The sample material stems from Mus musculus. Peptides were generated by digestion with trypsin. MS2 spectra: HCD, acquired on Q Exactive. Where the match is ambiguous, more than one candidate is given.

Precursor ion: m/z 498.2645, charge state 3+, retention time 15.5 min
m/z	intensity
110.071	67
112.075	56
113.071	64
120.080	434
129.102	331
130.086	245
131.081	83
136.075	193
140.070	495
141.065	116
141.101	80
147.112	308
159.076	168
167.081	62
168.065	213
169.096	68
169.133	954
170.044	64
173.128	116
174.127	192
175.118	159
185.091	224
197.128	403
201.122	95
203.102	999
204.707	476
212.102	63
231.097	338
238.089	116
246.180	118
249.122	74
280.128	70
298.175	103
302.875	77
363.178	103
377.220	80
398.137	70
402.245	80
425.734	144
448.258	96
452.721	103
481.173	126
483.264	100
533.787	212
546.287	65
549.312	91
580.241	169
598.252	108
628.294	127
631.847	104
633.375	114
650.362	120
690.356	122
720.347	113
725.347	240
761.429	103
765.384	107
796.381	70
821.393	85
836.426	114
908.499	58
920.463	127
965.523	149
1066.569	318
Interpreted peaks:
147.112  y1 +K
246.180  y2 +V
377.220  y3 +M
448.258  y4 +A
633.375  y5 +K[+57.0215]
761.429  y6 +Q
908.499  y7 +F
965.523  y8 +G
483.264  y8^2
1066.569  y9 +T
533.787  y9^2
631.847  y11^2 +PV
231.097  b2 +TE
129.102  y1-H2O
130.086  y1-NH3
203.102  a2
298.175  PVT internal
120.080  F immonium
Rank 1: TEPVTGFQK[+57.0215]AMVK - 90%
Modifications: carbamidomethylation on K9
Chemical formula: C66H109N17O20S
Calculated monoisotopic mass: 1491.7756 Da
Precursor error: -2.6 ppm
Bond coverage: 10 of 12
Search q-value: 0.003
Order not fixed by the main ion series: T1-E2, P3-V4